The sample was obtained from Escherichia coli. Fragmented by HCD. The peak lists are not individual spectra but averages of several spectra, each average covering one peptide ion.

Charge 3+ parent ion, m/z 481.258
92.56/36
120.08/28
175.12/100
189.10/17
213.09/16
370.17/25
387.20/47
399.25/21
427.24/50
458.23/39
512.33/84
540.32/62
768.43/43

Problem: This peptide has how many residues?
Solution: Peptide length = 13 residues.

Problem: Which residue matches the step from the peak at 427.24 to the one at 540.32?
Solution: Taking the difference yields 113.08, in agreement with leucine or isoleucine (L/I), residue mass 113.08.

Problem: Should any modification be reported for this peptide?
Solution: No, none.

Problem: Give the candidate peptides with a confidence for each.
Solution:
#1 QRAALIDCLAPDR [firm]

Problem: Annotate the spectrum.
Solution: 175.12 is y1; 213.09 is PD internal; 370.17 is y3-NH3; 387.20 is y3; 399.25 is a4; 427.24 is b4; 458.23 is y4; 512.33 is a5; 540.32 is b5; 768.43 is b7

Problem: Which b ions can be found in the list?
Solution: b4, b5 and b7.

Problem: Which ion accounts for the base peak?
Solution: Assignment for m/z 175.12: y1, i.e. the last residue (R), charge 1+.

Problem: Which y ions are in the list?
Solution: y1, y3 and y4.

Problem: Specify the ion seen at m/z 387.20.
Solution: That's y3 at m/z 387.20, in other words the last 3 residues (PDR), charge 1+.